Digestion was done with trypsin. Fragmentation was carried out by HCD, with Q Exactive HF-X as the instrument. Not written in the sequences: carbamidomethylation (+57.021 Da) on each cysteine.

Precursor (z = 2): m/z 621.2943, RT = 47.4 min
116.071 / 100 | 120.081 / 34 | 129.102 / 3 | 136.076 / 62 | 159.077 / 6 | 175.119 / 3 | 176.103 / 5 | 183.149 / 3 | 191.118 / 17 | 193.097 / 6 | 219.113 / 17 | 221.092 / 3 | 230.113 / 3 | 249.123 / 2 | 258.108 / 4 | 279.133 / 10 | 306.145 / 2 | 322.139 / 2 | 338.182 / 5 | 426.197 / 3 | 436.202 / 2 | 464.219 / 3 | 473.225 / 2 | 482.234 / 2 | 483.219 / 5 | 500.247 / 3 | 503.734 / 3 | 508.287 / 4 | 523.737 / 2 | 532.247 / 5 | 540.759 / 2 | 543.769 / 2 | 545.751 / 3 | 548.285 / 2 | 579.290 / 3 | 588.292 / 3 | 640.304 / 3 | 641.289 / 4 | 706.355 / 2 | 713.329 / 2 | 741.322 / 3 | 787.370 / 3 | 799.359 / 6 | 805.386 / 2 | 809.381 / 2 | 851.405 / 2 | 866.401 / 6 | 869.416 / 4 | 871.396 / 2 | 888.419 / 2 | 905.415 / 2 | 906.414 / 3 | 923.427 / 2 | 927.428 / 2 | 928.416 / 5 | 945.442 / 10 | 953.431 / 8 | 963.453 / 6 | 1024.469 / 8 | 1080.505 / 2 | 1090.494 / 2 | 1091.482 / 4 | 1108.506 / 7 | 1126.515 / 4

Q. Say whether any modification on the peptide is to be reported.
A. Yes, it has a diglycine remnant of ubiquitin on K3.

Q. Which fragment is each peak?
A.
  116.071 y1+
  136.076 imm(Y)
  120.081 imm(F)
  219.113 int AF
  191.118 int AF-CO
  945.442 b8-H2O+
  279.133 y2+
  1108.506 b9-H2O+
  193.097 int GY-CO
  963.453 b8+
  159.077 int SA
  483.219 b3-NH3+
  1126.515 b9+
  258.108 b2+
  641.289 b5-NH3+
  500.247 b3+
  230.113 a2+
  787.370 b6-H2O+
  221.092 int GY
  640.304 b5-H2O+
  322.139 int TGY
  249.123 int FT
  805.386 b6+
  888.419 b7-H2O+
  482.234 b8++
  473.225 b8-H2O++
  548.285 int K(gg)SAF
  306.145 int SAF

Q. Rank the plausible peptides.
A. {"QEK(gg)SAFTGYP": "99%"}

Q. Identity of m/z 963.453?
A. What appears at m/z 963.453 is b8+, namely the first 8 residues (QEKSAFTG), charge 1+.